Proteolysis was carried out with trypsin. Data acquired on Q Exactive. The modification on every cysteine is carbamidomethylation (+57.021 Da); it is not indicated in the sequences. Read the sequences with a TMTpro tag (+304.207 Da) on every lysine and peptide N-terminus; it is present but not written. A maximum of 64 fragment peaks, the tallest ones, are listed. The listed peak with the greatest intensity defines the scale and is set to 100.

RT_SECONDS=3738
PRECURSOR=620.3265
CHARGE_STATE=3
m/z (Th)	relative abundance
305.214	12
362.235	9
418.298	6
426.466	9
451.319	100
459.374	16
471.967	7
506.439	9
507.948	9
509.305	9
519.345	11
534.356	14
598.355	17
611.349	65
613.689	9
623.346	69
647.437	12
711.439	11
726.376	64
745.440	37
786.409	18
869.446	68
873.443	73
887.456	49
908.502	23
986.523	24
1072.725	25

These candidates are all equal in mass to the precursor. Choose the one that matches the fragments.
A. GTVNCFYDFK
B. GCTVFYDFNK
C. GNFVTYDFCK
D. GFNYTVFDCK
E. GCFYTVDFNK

D fits best. For the b and y ions, the match counts are 2 for A, 3 for B, 6 for C, 10 for D and 2 for E.

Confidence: 99%
Labelled peaks: 305.214 (intact tag); 362.235 (b1); 451.319 (y1); 509.305 (b2); 611.349 (y2); 623.346 (b3); 726.376 (y3); 786.409 (b4); 869.446 (b5-H2O); 873.443 (y4); 887.456 (b5); 986.523 (b6)